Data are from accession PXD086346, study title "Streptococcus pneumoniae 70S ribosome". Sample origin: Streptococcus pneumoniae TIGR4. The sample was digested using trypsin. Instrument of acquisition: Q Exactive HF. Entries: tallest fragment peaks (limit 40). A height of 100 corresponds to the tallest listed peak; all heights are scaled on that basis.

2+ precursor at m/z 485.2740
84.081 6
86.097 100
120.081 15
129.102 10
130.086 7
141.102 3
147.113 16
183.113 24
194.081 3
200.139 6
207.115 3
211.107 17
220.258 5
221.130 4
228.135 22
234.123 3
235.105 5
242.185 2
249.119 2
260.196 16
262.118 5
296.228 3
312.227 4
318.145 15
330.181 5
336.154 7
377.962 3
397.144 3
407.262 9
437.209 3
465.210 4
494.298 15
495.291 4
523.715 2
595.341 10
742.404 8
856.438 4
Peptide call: LNFTSFLK
Estimated probability: 0.99
Mods: none; Formula: C47H72N10O12; Monoisotopic mass: 968.5331 Da; Error: +0.3 ppm; Cleavages seen: 6 of 7; Source protein: Capsular polysaccharide biosynthesis protein Cps4A (cps4A, A0A0H2UNF1)
Identified fragments: 84.08 (imm. K-NH3); 86.10 (imm. L/I); 120.08 (imm. F); 129.10 (y1-H2O); 130.09 (y1-NH3); 147.11 (y1); 200.14 (a2); 211.11 (b2-NH3); 228.14 (b2); 234.12 (int NF-CO); 235.11 (int SF); 242.19 (y2-H2O); 260.20 (y2); 262.12 (int NF); 318.15 (int FTS-H2O); 336.15 (int FTS); 407.26 (y3); 494.30 (y4); 595.34 (y5); 742.40 (y6)